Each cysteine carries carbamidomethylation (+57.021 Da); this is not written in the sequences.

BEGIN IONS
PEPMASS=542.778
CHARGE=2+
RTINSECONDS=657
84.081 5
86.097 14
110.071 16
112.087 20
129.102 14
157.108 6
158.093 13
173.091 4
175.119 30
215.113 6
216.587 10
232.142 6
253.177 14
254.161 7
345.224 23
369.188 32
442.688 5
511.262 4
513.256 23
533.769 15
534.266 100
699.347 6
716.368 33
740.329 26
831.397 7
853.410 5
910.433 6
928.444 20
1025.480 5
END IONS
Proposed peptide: RPDNGAELGR (confidence 99%)
Modifications: none; Intensity explained: 79%; Bonds covered: 6 of 9; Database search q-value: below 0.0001; Protein: Phosphoenolpyruvate carboxylase (argE, Q0RT35); Residues: 107-116; Observed mass: 1083.541 Da
What each peak is:
mz,ion
534.266,prec-NH3++
716.368,y7+
369.188,b3+
175.119,y1+
740.329,b7+
345.224,y3+
928.444,y9+
112.087,Imm-R-NH3
533.769,prec-H2O++
86.097,Imm-L/I
158.093,y1-NH3+
254.161,b2+
831.397,y8+
232.142,y2+
157.108,y1-H2O+
699.347,y7-NH3+
215.113,y2-NH3+
910.433,b9+
853.410,b8+

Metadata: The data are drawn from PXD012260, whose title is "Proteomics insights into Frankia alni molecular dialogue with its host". Species sampled: Frankia alni ACN14a. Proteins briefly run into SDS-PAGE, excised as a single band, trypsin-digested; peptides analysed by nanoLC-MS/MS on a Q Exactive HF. Recorded for this sample: strain: ACN14a. The protease used was trypsin.